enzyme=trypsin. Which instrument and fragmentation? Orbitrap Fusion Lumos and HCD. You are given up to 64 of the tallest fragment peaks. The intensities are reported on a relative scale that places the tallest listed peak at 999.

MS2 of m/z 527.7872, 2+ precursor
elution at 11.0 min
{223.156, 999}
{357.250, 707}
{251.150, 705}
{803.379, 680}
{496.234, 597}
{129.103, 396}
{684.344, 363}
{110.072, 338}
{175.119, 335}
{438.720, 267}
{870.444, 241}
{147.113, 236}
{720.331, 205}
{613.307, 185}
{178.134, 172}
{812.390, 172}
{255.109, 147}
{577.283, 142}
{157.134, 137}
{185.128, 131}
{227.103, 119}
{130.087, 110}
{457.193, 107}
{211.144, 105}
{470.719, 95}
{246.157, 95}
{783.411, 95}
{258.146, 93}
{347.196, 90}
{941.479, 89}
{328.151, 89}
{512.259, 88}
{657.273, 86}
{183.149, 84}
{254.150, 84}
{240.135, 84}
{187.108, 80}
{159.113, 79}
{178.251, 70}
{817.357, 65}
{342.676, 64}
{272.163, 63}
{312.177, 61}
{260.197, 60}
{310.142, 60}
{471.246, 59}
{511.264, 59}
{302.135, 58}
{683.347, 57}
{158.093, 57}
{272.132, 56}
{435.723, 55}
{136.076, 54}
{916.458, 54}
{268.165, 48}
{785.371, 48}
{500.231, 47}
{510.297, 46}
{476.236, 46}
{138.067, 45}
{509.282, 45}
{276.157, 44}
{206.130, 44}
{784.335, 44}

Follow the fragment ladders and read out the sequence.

The precursor is at m/z 527.7872, its charge is 2+, and its neutral mass is 1053.560 Da.

y ions read from the C-terminal end; the starting point is water plus a proton (19.018):
y1 175.119: +156.101 = R
y2 246.157: +71.038 = A
y4 512.259: +266.102 = possibly E + H
y5 613.307: +101.048 = T
y6 684.344: +71.037 = A
y7 783.411: +99.067 = V
y8 870.444: +87.033 = S
y9 941.479: +71.035 = A
The last y ion falls 113.09 short of MH+, which corresponds to L/I

The b ions, taken from the N-terminus, build up from a proton (1.007):
b2 185.128: +184.121 = possibly A + L/I
b3 272.163: +87.035 = S

Partial sequence: LASVAT<gap 266.102>AR. L stands for leucine or isoleucine, which have the same mass.

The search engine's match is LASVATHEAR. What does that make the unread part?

266.102: HE, 266.102 by calculation
Total: 1053.557 Da calculated, 1053.560 Da from the precursor.

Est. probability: 99%
Ions assigned:
110.07 → H immonium
157.13 → a2
158.09 → y1-17
175.12 → y1
185.13 → b2
240.14 → internal-ASV-18
246.16 → y2
254.15 → b3-18
258.15 → internal-ASV
272.16 → b3
342.68 → y6^2+
435.72 → y8^2+
471.25 → y9^2+
512.26 → y4
613.31 → y5
684.34 → y6
783.41 → y7
870.44 → y8
941.48 → y9
Probable second peptide in the scan: HLPETEAEK (2+, m/z 527.26): y1 147.11, b2 251.15, y2 276.16, y3 347.20, y4 476.24, y5 577.28, y7 803.38, y8 916.46